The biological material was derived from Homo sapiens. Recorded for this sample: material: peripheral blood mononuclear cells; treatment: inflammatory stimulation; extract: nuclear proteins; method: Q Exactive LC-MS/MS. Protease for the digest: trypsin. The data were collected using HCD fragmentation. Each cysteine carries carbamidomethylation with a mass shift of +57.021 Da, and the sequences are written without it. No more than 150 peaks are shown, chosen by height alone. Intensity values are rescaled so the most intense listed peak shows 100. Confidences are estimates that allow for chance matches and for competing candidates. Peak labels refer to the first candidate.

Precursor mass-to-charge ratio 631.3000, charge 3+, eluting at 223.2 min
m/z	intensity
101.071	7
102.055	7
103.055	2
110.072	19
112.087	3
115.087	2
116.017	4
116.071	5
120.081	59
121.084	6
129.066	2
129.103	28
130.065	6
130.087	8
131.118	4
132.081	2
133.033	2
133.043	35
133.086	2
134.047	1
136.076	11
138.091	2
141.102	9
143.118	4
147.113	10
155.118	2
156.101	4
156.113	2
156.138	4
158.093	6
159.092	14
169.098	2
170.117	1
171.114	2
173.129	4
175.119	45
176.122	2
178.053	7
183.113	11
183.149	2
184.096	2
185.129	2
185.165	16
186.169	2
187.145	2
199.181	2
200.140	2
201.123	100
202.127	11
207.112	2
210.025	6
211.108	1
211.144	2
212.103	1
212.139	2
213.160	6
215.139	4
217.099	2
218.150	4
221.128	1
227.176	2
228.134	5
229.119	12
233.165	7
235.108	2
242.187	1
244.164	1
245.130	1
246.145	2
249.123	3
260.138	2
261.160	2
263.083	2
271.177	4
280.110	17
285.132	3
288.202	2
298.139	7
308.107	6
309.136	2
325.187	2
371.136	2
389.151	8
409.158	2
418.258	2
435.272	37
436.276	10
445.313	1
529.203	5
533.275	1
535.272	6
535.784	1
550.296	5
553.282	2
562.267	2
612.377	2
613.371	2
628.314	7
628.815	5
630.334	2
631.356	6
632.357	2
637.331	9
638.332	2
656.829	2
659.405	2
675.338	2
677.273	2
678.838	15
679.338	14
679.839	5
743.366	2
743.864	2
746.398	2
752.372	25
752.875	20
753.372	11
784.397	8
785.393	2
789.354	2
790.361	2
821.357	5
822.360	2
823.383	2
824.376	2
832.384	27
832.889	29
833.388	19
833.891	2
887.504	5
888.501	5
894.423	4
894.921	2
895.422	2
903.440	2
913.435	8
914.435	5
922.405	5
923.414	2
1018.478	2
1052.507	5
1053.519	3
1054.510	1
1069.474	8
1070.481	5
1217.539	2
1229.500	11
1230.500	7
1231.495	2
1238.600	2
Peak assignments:
mz,ion
175.119,y1
288.202,y2
435.272,y3
550.296,y4
637.331,y5
784.397,y6
913.435,y7
535.272,y8++
628.314,y9++
678.838,y10++
752.372,y11++
832.384,y12++
229.119,b2
389.151,b3
158.093,y1-NH3
271.177,y2-NH3
533.275,y4-NH3
1052.507,y8-NH3
1238.600,y9-NH3
743.366,y11-H2O++
823.383,y12-H2O++
211.108,b2-H2O
371.136,b3-H2O
201.123,a2
207.112,internal-FS-CO
217.099,internal-FS-H2O
221.128,internal-FT-CO
233.165,internal-FI-CO
235.108,internal-FS
249.123,internal-FT
261.160,internal-FI
280.110,internal-CF-CO
308.107,internal-CF
102.055,imm. E
112.087,imm. R-NH3
120.081,imm. F
133.043,imm. C(cam)
159.092,imm. W
121.084,imm. F isotope
134.047,imm. C(cam) isotope
176.122,y1 isotope
202.127,a2 isotope
436.276,y3 isotope
628.815,y9++ isotope
638.332,y5 isotope
679.338,y10++ isotope
679.839,y10++ 2nd isotope
743.864,y11-H2O++ isotope
752.875,y11++ isotope
753.372,y11++ 2nd isotope
832.889,y12++ isotope
833.388,y12++ 2nd isotope
833.891,y12++ 3rd isotope
914.435,y7 isotope
1053.519,y8-NH3 isotope
Likeliest peptide: DLCFTWREFSDFIR
Confidence in the match: 99%
Chemical formula: C87H122N22O24S; Monoisotopic mass: 1890.8723 Da; Matched intensity: 63%; Bond coverage: 12 of 13; Neutral mass: 1890.878 Da; Stretches of unproven order: D1-L2